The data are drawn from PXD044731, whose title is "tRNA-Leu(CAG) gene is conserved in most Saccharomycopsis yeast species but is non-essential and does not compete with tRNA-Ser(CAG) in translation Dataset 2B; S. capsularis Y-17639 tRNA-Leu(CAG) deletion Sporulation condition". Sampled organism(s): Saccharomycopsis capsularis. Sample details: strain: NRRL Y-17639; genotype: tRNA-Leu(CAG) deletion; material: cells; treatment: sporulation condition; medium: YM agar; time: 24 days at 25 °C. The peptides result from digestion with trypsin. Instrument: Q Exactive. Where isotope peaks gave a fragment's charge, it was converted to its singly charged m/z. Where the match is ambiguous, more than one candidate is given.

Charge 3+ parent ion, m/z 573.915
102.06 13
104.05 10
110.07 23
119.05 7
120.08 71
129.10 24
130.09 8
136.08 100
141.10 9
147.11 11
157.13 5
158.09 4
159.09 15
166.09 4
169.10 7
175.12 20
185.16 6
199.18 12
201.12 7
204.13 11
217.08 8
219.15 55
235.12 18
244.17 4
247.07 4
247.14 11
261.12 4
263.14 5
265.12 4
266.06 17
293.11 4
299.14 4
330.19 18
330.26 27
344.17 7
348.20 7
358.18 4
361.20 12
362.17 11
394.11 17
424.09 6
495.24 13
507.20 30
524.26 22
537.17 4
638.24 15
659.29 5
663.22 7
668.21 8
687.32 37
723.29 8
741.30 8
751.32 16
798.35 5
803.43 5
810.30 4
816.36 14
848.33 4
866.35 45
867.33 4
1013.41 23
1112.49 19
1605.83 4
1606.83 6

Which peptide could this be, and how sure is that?
#1 HPLM(ox)MDYEYYWR - 0.95

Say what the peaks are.
imm(Y) = 136.08, y4 = 687.32, imm(H) = 110.07, y3 = 524.26, y1 = 175.12, b2 = 235.12, b3-18 = 330.19, imm(W) = 159.09, y5 = 816.36, b4 = 495.24, imm(E) = 102.06, y2 = 361.20, imm(M) = 104.05, b6 = 741.30, b6-18 = 723.29, b3 = 348.20, y5-18 = 798.35, y1-17 = 158.09, int. PLM(ox) = 358.18

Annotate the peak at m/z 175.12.
The ion y1 gives the peak at m/z 175.12; it corresponds to the last residue (R), charge 1+.

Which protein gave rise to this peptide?
Alpha-1,2-mannosyltransferase (DASC09_046220, A0AAV5QSB1, Saccharomycopsis crataegensis), residues 229 to 240.

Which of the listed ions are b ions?
b2, b3, b4 and b6.

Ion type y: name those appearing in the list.
y1, y2, y3, y4 and y5.